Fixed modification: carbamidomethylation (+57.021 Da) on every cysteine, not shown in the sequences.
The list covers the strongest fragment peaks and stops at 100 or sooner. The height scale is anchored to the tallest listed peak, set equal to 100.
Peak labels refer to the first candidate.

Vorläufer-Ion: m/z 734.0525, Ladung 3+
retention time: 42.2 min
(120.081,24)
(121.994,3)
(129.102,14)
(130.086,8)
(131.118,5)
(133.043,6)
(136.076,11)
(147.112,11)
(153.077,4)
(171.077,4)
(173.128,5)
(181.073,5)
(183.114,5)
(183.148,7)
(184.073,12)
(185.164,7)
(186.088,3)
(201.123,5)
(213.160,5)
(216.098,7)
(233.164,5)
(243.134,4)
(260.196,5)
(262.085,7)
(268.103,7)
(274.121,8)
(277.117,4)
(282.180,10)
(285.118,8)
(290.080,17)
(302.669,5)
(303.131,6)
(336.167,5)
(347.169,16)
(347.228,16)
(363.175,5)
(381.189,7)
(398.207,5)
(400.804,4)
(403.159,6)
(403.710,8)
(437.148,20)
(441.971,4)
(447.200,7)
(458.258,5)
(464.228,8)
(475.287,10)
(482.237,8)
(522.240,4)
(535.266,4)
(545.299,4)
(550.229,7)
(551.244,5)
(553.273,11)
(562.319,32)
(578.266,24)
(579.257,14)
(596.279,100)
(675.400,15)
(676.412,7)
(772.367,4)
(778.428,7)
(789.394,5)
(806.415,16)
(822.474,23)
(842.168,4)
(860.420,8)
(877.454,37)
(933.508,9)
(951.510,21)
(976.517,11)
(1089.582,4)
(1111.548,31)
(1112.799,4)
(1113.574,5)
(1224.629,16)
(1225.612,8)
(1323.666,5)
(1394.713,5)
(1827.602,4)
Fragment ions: 147.112 [y1], 260.196 [y2], 347.228 [y3], 475.287 [y4], 562.319 [y5], 675.400 [y6], 822.474 [y7], 951.510 [y8], 1111.548 [y9], 1224.629 [y10], 1394.713 [y12], 181.073 [b1], 268.103 [b2], 381.189 [b3], 482.237 [b4], 596.279 [b5], 347.169 [b6(2+)], 806.415 [b7], 403.710 [b7(2+)], 877.454 [b8], 976.517 [b9], 545.299 [b10(2+)], 129.102 [y1-18], 130.086 [y1-17], 458.258 [y4-17], 933.508 [y8-18], 363.175 [b3-18], 464.228 [b4-18], 578.266 [b5-18], 579.257 [b5-17], 789.394 [b7-17], 860.420 [b8-17], 153.077 [a1], 173.128 [int(SI-28)], 183.114 [int(SI-18)], 185.164 [int(VL-28)], 201.123 [int(SI)], 213.160 [int(VL)], 216.098 [int(TN)], 262.085 [int(CE-28)], 274.121 [int(LC)], 277.117 [int(EF)], 282.180 [int(PLA)], 285.118 [int(SQS-18)], 290.080 [int(CE)], 303.131 [int(SQS)], 437.148 [int(CEF)], 550.229 [int(LCEF)], 120.081 [Imm-F], 133.043 [Imm-C(cam)]
Putative peptide: [Carbamyl]-HSITNPLAVLCEFISQSIK
Posterior probability: 90%
Modifications: carbamylation on the N-terminus

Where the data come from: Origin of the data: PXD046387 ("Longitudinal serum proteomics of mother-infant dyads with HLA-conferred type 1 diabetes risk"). organism=Homo sapiens. Serum diluted in 8 M urea, reduced (DTT), alkylated (IAA), trypsin digested, SepPak desalted; 500 ng on EASY-nLC 1200 with 40 cm C18 column, Q Exactive HF, data-dependent top-15 HCD. Recorded for this sample: material: serum; clinical group: HLA-conferred type 1 diabetes risk; time: time of delivery. Cleaved with trypsin. The measurements used Q Exactive HF as the mass spectrometer and HCD for fragmentation.